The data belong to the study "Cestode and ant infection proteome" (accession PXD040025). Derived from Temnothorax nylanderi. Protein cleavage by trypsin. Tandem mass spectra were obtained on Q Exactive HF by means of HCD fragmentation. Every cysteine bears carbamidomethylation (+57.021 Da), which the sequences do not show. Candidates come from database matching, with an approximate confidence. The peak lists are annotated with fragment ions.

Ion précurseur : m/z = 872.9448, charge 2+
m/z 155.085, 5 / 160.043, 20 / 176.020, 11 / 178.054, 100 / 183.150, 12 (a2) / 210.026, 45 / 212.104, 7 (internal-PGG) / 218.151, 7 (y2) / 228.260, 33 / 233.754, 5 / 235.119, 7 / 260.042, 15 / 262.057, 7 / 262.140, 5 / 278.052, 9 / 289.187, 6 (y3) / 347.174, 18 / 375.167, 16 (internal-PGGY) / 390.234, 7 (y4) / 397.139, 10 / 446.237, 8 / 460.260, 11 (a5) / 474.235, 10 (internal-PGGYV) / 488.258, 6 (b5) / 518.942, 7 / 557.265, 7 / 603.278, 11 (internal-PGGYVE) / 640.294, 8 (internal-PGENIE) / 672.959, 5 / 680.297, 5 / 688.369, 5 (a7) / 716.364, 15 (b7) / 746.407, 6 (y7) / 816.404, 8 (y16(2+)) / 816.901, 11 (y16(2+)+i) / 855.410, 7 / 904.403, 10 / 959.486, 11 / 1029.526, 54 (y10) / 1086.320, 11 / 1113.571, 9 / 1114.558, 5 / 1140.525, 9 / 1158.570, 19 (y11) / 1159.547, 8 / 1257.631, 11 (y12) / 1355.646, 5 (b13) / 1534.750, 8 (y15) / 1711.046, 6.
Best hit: LPGGYVEPGENIETAAK - 99%
Modifications: none; Molecular formula: C77H121N19O27; Theoretical neutral mass: 1743.8679 Da; Share of listed intensity explained: 38%; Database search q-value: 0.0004; Source protein: Nucleoside diphosphate-linked moiety X motif 6 (LOC112455263, A0A6J1PSL3); Position in protein: 791-807; Precursor neutral mass: 1743.875 Da